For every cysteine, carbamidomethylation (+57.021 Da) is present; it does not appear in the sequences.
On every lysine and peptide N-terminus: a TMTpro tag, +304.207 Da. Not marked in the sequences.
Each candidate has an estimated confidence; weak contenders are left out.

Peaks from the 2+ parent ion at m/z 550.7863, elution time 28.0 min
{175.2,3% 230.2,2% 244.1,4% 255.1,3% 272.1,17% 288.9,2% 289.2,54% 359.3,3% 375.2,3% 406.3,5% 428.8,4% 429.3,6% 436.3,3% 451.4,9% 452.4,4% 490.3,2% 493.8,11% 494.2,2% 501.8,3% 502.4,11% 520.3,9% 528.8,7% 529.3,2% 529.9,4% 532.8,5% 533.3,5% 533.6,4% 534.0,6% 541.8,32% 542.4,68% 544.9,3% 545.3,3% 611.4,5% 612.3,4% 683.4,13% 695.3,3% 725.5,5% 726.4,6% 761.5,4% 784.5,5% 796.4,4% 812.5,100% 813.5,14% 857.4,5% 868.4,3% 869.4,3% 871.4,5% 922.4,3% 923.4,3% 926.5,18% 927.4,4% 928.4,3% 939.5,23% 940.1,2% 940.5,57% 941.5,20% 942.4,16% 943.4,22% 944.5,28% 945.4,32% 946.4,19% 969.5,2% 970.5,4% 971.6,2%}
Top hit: ANFSSDR
Confidence in the match: leaning, 80%
Also possible: none in contention
Precursor neutral mass: 1099.558 Da
Assignments:
- 175.2: y1
- 272.1: y2-H2O
- 490.3: b2
- 541.8: precursor-H2O 2+
- 611.4: y5
- 926.5: b6
- 927.4: b6 isotope

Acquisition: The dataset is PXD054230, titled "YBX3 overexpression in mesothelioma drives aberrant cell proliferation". The sample was taken from Homo sapiens. Proteins were digested with trypsin. The peptide ions were fragmented by CID; the mass spectrometer was Orbitrap Fusion Lumos. Low-resolution MS/MS; allow 0.5 m/z on fragment masses.